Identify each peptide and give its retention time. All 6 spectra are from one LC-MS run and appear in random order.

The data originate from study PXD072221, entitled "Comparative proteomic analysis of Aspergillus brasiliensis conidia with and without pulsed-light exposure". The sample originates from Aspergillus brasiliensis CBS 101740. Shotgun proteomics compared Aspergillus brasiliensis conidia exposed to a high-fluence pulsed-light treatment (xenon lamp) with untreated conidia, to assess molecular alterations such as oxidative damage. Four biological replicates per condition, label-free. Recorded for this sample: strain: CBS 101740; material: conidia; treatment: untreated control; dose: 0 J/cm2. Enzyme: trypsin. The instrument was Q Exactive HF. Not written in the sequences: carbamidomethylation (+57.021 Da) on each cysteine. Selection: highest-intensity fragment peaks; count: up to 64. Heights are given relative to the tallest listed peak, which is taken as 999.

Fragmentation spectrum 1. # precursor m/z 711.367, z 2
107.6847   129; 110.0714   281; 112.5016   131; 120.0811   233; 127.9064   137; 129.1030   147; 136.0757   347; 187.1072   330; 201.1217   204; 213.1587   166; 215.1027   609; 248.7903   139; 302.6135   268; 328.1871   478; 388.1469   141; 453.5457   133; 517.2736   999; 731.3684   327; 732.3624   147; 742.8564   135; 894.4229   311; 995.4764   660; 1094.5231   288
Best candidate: DVIVTYVDPTSGR - almost certain
Peaks accounted for: 136.0757 [Y immonium], 187.1072 [a2], 201.1217 [internal VT], 213.1587 [internal VI], 215.1027 [b2], 328.1871 [b3], 517.2736 [y5], 731.3684 [y7], 995.4764 [y9]
Eluted at 56.8 min

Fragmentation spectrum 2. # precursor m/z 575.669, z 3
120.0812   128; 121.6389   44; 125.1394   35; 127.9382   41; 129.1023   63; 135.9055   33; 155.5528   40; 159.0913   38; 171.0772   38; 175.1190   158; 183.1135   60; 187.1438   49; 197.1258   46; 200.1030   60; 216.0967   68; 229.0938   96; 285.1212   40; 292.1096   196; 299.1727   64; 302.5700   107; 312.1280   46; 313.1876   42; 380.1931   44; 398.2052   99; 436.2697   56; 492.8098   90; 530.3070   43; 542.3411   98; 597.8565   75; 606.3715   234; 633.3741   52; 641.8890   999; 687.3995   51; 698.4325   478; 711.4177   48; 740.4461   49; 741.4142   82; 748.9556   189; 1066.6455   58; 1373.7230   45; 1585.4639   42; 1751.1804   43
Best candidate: GGNTLAQVLIAWGLRR - almost certain
Peaks accounted for: 159.0913 [W immonium], 175.1190 [y1], 200.1030 [internal AQ], 216.0967 [internal NT], 229.0938 [b3], 299.1727 [internal AQV], 312.1280 [b4-H2O], 313.1876 [internal LAQ], 436.2697 [y7 2+], 492.8098 [y8 2+], 542.3411 [y9 2+], 597.8565 [y10-NH3 2+], 606.3715 [y10 2+], 633.3741 [y11-NH3 2+], 641.8890 [y11 2+], 687.3995 [y5], 698.4325 [y12 2+], 740.4461 [y13-NH3 2+], 741.4142 [y6-NH3], 748.9556 [y13 2+], 1066.6455 [y9-NH3]
Eluted at 81.1 min

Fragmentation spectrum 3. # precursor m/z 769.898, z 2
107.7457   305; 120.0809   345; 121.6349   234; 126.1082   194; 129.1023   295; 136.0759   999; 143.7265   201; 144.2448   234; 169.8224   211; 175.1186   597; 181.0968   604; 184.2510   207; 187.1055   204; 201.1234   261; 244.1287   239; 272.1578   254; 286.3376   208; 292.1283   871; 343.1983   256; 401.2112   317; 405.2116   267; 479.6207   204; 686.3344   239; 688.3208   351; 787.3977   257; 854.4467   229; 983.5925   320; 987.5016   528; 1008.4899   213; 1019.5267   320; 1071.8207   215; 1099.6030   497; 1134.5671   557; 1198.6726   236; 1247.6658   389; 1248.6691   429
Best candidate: YQLFSLTGVEPER - almost certain
Peaks accounted for: 120.0809 [F immonium], 136.0759 [Y immonium], 175.1186 [y1], 201.1234 [internal SL], 272.1578 [internal LTG], 292.1283 [b2], 401.2112 [y3], 405.2116 [b3], 686.3344 [y6], 787.3977 [y7], 987.5016 [y9], 1134.5671 [y10], 1247.6658 [y11], 1248.6691 [y11 13C]
Eluted at 70.8 min

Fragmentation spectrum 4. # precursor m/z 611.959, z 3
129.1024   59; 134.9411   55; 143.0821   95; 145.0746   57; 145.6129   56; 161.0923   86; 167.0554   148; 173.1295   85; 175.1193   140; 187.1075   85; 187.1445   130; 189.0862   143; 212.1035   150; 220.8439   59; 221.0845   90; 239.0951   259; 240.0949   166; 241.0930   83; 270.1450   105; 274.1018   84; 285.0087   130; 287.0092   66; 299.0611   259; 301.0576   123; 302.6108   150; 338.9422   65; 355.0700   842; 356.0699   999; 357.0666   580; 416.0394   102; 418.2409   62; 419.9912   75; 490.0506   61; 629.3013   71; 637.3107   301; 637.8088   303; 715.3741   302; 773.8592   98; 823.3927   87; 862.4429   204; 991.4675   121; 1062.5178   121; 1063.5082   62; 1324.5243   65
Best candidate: STVSADPNAEFPAEKDR - almost certain
Peaks accounted for: 161.0923 [a2], 175.1193 [y1], 189.0862 [b2], 270.1450 [b3-H2O], 274.1018 [internal SAD], 418.2409 [y3], 637.3107 [y11 2+], 637.8088 [y11 2+ 13C], 715.3741 [y6], 773.8592 [y14 2+], 823.3927 [y15 2+], 862.4429 [y7], 1062.5178 [y9]
Eluted at 27.4 min

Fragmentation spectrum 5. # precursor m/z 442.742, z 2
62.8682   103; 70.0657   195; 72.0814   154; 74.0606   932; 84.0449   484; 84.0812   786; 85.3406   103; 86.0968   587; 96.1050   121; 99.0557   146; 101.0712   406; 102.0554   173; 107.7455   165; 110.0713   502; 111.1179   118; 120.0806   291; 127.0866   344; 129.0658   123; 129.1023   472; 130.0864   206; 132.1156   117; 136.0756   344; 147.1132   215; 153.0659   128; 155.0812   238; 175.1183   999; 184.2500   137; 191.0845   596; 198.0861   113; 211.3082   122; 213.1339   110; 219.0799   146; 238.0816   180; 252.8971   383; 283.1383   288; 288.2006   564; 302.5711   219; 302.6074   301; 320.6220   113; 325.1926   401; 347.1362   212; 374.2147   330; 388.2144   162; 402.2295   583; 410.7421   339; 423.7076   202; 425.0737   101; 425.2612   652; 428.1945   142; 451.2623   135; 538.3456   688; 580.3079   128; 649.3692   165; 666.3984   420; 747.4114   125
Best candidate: M[Oxidation]AQLHLR - almost certain
Peaks accounted for: 84.0449 [Q-NH3 immonium], 86.0968 [L/I immonium], 101.0712 [Q immonium], 110.0713 [H immonium], 155.0812 [b2-CH4SO], 175.1183 [y1], 191.0845 [a2], 219.0799 [b2], 283.1383 [b3-CH4SO], 288.2006 [y2], 325.1926 [y5-NH3 2+], 347.1362 [b3], 410.7421 [precursor-CH4SO 2+], 425.2612 [y3], 538.3456 [y4], 649.3692 [y5-NH3], 666.3984 [y5]
Eluted at 12.1 min

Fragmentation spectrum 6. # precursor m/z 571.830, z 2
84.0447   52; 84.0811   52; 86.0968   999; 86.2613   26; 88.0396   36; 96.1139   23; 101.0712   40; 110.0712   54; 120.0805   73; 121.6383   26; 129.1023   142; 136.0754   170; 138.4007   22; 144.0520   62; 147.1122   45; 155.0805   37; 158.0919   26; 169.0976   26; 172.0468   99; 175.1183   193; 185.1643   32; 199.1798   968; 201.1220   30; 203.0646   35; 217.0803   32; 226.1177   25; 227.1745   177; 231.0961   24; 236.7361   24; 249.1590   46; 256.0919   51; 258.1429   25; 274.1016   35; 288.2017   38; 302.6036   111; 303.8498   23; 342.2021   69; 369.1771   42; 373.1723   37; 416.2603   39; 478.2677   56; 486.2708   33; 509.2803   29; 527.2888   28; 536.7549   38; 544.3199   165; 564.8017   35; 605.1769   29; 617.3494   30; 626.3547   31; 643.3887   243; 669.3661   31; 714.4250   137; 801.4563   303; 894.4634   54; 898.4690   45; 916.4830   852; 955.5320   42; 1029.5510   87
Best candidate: LIDSAVQQIR - almost certain
Peaks accounted for: 84.0447 [Q-NH3 immonium], 86.0968 [L/I immonium], 88.0396 [D immonium], 101.0712 [Q immonium], 158.0919 [y1-NH3], 175.1183 [y1], 199.1798 [a2], 203.0646 [internal DS], 227.1745 [b2], 256.0919 [internal DSA-H2O], 258.1429 [internal SAV], 274.1016 [internal DSA], 288.2017 [y2], 342.2021 [b3], 373.1723 [internal DSAV], 416.2603 [y3], 527.2888 [y4-NH3], 544.3199 [y4], 626.3547 [y5-NH3], 643.3887 [y5], 714.4250 [y6], 801.4563 [y7], 898.4690 [y8-H2O], 916.4830 [y8]
Eluted at 36.7 min